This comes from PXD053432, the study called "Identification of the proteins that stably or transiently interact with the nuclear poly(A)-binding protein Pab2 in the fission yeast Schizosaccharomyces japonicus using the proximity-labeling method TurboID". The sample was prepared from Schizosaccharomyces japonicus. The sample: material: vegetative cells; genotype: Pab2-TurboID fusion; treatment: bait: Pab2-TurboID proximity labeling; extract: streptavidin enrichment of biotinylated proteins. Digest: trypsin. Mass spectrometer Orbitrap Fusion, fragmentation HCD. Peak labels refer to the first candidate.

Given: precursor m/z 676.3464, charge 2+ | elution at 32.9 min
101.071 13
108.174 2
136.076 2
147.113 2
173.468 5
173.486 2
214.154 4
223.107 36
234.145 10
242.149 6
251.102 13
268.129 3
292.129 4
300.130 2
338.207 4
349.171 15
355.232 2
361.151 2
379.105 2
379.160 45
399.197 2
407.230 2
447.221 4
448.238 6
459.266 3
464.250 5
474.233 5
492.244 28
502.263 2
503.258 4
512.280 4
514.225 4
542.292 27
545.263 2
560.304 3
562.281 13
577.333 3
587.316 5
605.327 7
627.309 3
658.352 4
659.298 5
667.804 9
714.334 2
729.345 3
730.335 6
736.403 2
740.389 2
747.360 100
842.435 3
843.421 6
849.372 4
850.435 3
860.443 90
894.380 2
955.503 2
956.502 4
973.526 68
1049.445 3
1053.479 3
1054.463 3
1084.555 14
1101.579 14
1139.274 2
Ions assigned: 101.071 imm Q; 136.076 imm Y; 147.113 y1; 214.154 QL-CO internal; 223.107 a2; 234.145 y2; 242.149 QL internal; 251.102 b2; 292.129 YQ internal; 300.130 ANN internal; 349.171 y3; 355.232 QLL internal; 361.151 b3-H2O; 379.160 b3; 399.197 ANNV internal; 448.238 y4; 464.250 a4; 474.233 b4-H2O; 492.244 b4; 542.292 y10-H2O 2+; 562.281 y5; 577.333 a5; 587.316 b5-H2O; 605.327 b5; 658.352 b6-H2O; 659.298 y6-NH3; 729.345 y7-H2O; 730.335 y7-NH3; 747.360 y7; 842.435 y8-H2O; 843.421 y8-NH3; 860.443 y8; 956.502 y9-NH3; 973.526 y9; 1084.555 y10-NH3; 1101.579 y10
Putative peptide: SYQLLANNVDSK, 99%
Elemental formula: C58H94N16O21; Mass error: +0.2 ppm; Intensity explained: 87%; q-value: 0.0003; Protein's organism: Schizosaccharomyces japonicus; Order not fixed by the main ion series: S1-Y2, A6-N7